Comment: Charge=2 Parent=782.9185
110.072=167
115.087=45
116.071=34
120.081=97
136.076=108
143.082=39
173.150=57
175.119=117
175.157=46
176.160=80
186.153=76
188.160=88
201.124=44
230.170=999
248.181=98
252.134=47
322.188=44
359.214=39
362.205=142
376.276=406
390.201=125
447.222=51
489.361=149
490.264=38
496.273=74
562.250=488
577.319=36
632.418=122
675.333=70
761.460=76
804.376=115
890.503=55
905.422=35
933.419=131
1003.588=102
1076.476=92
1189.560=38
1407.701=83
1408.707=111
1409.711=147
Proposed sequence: [+229.1629]-C[+57.0215]GDLEEE[+14.0157]LK[+229.1629]
Certainty: high, 90%
Not ruled out: nothing close
PTMs: a TMT 6/10/11-plex tag on the N-terminus, carbamidomethylation on C1, methylation on E7 and a TMT 6/10/11-plex tag on K9
Molecular formula: C61[13C]8H115N13[15N]2O23S
Precursor mass error: +0.3 ppm
Matched intensity: 65%
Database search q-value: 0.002
Observed mass: 1563.822 Da
Residues the ladder does not order: none
Ion assignments:
mz,ion
230.170,intact tag
562.250,b3+
376.276,y1+
489.361,y2+
362.205,a1+
933.419,b6+
390.201,b1+
632.418,y3+
804.376,b5+
1003.588,y6+
1076.476,b7+
761.460,y4+
675.333,b4+
890.503,y5+
447.222,b2+
1189.560,b8+
905.422,a6+

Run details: Material from Mus musculus was analysed. Sample conditions: strain: C57BL/6 background; material: tibialis anterior muscle; health: mixed: healthy and Duchenne muscular dystrophy models; multiplexed genotypes: wild type, mdx, mdx52 (3 mice each); fraction: IEF fraction 28. Proteins were subjected to digestion with trypsin. These are HCD spectra acquired on Q Exactive.